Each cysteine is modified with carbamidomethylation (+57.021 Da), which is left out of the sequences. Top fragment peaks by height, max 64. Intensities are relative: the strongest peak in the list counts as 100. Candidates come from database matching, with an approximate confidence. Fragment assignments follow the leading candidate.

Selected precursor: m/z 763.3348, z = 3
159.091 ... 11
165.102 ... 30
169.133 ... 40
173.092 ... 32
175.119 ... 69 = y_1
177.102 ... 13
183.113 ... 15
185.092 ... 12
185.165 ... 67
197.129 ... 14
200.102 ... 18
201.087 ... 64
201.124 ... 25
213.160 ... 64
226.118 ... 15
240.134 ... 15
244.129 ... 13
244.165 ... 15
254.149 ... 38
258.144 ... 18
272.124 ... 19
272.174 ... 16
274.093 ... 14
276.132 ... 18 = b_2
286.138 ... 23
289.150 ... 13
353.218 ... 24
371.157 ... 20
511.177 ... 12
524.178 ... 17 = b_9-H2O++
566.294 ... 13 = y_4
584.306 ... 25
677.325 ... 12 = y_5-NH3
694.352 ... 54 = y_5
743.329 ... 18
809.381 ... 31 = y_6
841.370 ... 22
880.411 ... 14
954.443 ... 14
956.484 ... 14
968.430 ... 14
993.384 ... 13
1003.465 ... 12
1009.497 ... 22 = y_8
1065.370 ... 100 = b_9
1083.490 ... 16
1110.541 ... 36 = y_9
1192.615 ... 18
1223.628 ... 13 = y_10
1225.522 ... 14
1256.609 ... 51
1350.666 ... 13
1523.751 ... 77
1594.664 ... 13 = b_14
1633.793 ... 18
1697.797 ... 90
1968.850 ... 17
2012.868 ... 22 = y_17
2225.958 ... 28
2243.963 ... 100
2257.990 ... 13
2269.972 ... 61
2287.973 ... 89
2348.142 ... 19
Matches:
1) FQSSHHSTDITSLDQYVER, carrying a calcium ion in place of two protons (+37.947 Da) at an undetermined site - 0.40
2) something unlisted - 0.60

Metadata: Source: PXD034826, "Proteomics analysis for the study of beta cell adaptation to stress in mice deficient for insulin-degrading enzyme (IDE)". Derived from Mus musculus. Recorded for this sample: strain: NOD; material: pancreatic islets. Proteins were proteolysed with trypsin. Acquisition instrument: timsTOF. Fragment m/z values are singly charged equivalents where a charge could be assigned, and as recorded otherwise.